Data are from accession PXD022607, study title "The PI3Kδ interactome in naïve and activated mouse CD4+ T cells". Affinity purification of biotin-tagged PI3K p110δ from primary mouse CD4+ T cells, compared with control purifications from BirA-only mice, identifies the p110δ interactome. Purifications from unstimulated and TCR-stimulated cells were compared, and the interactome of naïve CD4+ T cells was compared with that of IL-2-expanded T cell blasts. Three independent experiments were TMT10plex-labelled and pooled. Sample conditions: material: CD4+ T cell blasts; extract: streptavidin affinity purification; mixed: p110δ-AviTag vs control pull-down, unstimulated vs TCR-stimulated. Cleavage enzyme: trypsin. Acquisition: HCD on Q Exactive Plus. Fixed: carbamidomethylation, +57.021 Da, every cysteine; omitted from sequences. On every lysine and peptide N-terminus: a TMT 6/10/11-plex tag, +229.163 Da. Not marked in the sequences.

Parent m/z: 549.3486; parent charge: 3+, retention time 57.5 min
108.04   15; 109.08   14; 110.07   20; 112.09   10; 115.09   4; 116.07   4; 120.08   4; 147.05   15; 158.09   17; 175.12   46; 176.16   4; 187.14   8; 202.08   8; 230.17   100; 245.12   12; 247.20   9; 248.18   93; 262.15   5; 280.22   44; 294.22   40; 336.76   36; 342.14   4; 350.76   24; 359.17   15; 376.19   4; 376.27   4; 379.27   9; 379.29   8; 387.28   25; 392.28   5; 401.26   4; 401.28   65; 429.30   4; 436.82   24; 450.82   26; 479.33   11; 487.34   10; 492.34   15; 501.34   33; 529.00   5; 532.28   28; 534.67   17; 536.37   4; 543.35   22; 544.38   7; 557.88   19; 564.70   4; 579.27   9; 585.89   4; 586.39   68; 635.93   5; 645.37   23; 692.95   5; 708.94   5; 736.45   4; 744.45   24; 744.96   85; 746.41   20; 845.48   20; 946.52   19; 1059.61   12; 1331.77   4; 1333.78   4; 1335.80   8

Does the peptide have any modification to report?
No modifications to list.

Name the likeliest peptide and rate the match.
KITVTLGVNSR [confident]

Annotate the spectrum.
y1 at 175.12 | y2 at 262.15 | y3 at 376.19 | y5 at 532.28 | y6 at 645.37 | y7 at 746.41 | y8 at 845.48 | y9 at 946.52 | y10 at 1059.61 | b1 2+ at 294.22 | b2 2+ at 350.76 | b3 2+ at 401.28 | b4 2+ at 450.82 | b5 2+ at 501.34 | b6 2+ at 557.88 | b7 2+ at 586.39 | b8 2+ at 635.93 | b9 2+ at 692.95 | y1-NH3 at 158.09 | y2-NH3 at 245.12 | y3-NH3 at 359.17 | b3-H2O 2+ at 392.28 | b5-H2O 2+ at 492.34 | p-H2O 3+ at 543.35 | int(NS) at 202.08 | imm(R-NH3) at 112.09 | intact tag at 230.17

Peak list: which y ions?
y1, y2, y3, y5, y6, y7, y8, y9 and y10.

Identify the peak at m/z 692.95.
At m/z 692.95: b9 2+, corresponding to the first 9 residues (KITVTLGVN), charge 2+.

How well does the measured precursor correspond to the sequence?
Calculation gives m/z 549.3504, hence an error of -3.2 ppm.